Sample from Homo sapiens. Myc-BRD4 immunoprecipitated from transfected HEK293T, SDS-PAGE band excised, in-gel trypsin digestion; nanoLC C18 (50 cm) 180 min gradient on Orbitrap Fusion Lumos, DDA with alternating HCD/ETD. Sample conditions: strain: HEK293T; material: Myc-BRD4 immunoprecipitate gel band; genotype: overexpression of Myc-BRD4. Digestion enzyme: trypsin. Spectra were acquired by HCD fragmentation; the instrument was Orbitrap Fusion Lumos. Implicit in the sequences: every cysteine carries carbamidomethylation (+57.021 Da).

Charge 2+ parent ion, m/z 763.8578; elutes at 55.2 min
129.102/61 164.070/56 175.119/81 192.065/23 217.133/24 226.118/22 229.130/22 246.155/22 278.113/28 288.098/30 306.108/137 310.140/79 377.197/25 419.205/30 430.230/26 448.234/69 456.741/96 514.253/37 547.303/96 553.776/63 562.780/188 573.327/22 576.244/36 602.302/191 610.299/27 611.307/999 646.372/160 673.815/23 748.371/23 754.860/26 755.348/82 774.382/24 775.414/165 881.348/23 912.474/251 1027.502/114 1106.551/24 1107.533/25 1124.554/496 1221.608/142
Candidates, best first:
1) (+27.99)-YNPPDHEVVAMAR 85%
Molecular formula: C66H99N19O21S; Precursor error: +1.8 ppm; Backbone bonds with an ion: 12 of 12; Measured neutral mass: 1525.701 Da
Assigned peaks:
129.102/61[?] 164.070/56[a1] 175.119/81[y1] 192.065/23[b1] 217.133/24[?] 226.118/22[?] 229.130/22[y2-NH3] 246.155/22[y2] 278.113/28[a2] 288.098/30[b2-H2O] 306.108/137[b2] 310.140/79[internal-PPD] 377.197/25[y3] 419.205/30[?] 430.230/26[?] 448.234/69[y4] 456.741/96[y8^2] 514.253/37[y9^2] 547.303/96[y5] 553.776/63[y10-H2O^2] 562.780/188[y10^2] 573.327/22[?] 576.244/36[internal-PPDHE] 602.302/191[y11-H2O^2] 610.299/27[?] 611.307/999[y11^2] 646.372/160[y6] 673.815/23[?] 748.371/23[?] 754.860/26[?] 755.348/82[precursor-NH3^2] 774.382/24[?] 775.414/165[y7] 881.348/23[b7] 912.474/251[y8] 1027.502/114[y9] 1106.551/24[y10-H2O] 1107.533/25[y10-NH3] 1124.554/496[y10] 1221.608/142[y11]